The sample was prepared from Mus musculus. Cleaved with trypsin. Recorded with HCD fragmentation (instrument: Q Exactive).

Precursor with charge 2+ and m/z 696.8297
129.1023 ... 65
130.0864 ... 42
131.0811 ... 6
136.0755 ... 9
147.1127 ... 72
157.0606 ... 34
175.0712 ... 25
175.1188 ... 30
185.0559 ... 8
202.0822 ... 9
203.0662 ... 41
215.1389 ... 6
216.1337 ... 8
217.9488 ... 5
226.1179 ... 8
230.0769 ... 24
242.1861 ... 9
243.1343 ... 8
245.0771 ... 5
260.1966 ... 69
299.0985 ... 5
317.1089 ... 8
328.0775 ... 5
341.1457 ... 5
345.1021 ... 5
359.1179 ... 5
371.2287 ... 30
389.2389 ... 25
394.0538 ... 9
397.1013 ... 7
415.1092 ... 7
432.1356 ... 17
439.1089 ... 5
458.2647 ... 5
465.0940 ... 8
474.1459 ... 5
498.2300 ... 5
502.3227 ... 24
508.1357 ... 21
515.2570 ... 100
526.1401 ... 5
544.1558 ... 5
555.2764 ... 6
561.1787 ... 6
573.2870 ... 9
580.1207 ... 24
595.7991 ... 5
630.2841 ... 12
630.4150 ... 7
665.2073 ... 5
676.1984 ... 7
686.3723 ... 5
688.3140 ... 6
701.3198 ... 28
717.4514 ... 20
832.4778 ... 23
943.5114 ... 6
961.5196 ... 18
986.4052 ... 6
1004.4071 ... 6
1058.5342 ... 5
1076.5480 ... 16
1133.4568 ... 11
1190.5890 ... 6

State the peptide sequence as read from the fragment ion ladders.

The uncharged mass of the precursor at m/z 696.8297 (2+) is 1391.645 Da.

Here is the y series, read from the C-terminus and starting from water plus a proton (19.018):
y1 147.1127: +128.0949 = K
y2 260.1966: +113.0839 = L/I
y3 389.2389: +129.0423 = E
y4 502.3227: +113.0838 = L/I
y5 630.4150: +128.0923 = K
y6 717.4514: +87.0364 = S
y7 832.4778: +115.0264 = D
y8 961.5196: +129.0418 = E
y9 1076.5480: +115.0284 = D
y10 1190.5890: +114.0410 = N
Gap between the last y ion and the whole peptide (MH+): 202.06 = a gap, perhaps A + M, or C + V, or D + S

The b ions, taken from the N-terminus, build up from a proton (1.007):
b2 203.0662: +202.0589 = a gap, perhaps A + M, or C + V, or D + S
b3 317.1089: +114.0427 = N
b4 432.1356: +115.0267 = D
b5 561.1787: +129.0431 = E
b6 676.1984: +115.0197 = D
b ion 1004.4071: +328.2087 = an unread stretch
b ion 1133.4568: +129.0497 = E
From the end of the b ladder to the whole peptide (MH+, less water): 241.18 = a gap, perhaps K + L/I

That gives {202.0589}NDEDSKLELK; these steps do not settle the rest. L = Leu or Ile.

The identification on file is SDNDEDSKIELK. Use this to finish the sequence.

SD accounts for the 202.0589 gap (calc. 202.059).
The whole peptide comes to 1391.642 Da, against 1391.645 measured.

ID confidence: confident
Fragment assignments:
  147.1127 y1
  260.1966 y2
  389.2389 y3
  502.3227 y4
  630.4150 y5
  717.4514 y6
  832.4778 y7
  961.5196 y8
  1076.5480 y9
  1190.5890 y10
  595.7991 y10++
  203.0662 b2
  317.1089 b3
  432.1356 b4
  561.1787 b5
  676.1984 b6
  1004.4071 b9
  1133.4568 b10
  129.1023 y1-H2O
  130.0864 y1-NH3
  242.1861 y2-H2O
  371.2287 y3-H2O
  943.5114 y8-H2O
  1058.5342 y9-H2O
  185.0559 b2-H2O
  299.0985 b3-H2O
  415.1092 b4-NH3
  544.1558 b5-NH3
  986.4052 b9-H2O
  175.0712 a2
  688.3140 prec-NH3++
  202.0822 internal DN-CO
  215.1389 internal IE-CO
  216.1337 internal SK
  230.0769 internal DN
  243.1343 internal IE
  245.0771 internal DE
  345.1021 internal DND
  359.1179 internal NDE
  474.1459 internal DNDE